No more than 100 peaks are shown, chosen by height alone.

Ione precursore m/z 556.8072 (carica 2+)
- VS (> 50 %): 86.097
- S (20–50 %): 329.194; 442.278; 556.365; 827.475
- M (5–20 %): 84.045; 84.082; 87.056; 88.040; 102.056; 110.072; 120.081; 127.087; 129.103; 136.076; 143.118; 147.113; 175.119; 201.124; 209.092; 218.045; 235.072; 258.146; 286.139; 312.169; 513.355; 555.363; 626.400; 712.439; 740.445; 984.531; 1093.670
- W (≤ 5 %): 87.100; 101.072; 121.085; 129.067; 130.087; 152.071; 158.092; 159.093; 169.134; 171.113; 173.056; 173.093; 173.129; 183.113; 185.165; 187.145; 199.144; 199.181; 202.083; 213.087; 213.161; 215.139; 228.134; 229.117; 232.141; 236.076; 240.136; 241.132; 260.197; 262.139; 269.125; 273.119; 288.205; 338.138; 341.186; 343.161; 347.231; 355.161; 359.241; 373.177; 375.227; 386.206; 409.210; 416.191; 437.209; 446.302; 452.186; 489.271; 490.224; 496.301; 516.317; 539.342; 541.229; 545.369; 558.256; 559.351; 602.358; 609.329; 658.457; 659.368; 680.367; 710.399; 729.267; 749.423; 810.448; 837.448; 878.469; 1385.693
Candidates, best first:
1. DGISNALLPGR - very strong, 99%
Formula: C47H81N15O16
Error: +1.1 ppm
Intensity explained: 47%
Bond coverage: 8 of 10
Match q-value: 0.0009
Measured neutral mass: 1111.600 Da
Fragment ions:
m/z 86.097: imm L/I
m/z 827.475: y(8)
m/z 329.194: y(3)
m/z 442.278: y(4)
m/z 740.445: y(7)
m/z 626.400: y(6)
m/z 175.119: y(1)
m/z 286.139: b(3)
m/z 201.124: int. IS
m/z 143.118: int. GI-CO
m/z 312.169: y(3)-NH3
m/z 258.146: a(3)
m/z 87.056: imm N
m/z 88.040: a(1)
m/z 171.113: int. GI
m/z 273.119: int. SNA
m/z 87.100: imm L/I iso1
m/z 810.448: y(8)-NH3
m/z 173.129: int. IS-CO
m/z 202.083: int. SN
m/z 541.229: b(6)-NH3
m/z 183.113: int. IS-H2O
m/z 173.056: b(2)
m/z 386.206: int. ISNA
m/z 158.092: y(1)-NH3
m/z 355.161: b(4)-H2O
m/z 232.141: y(2)
m/z 373.177: b(4)

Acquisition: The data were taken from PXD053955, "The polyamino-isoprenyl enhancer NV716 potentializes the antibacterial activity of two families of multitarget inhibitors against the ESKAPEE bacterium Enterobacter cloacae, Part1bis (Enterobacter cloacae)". Species sampled: Enterobacter cloacae. Sample conditions: strain: ATCC 23355; material: cell lysate; extract: streptavidin enrichment of click-labelled proteins. The proteins were cleaved with trypsin. The data come from Q Exactive Plus. The software merged each recognised isotope cluster into one peak at charge 1.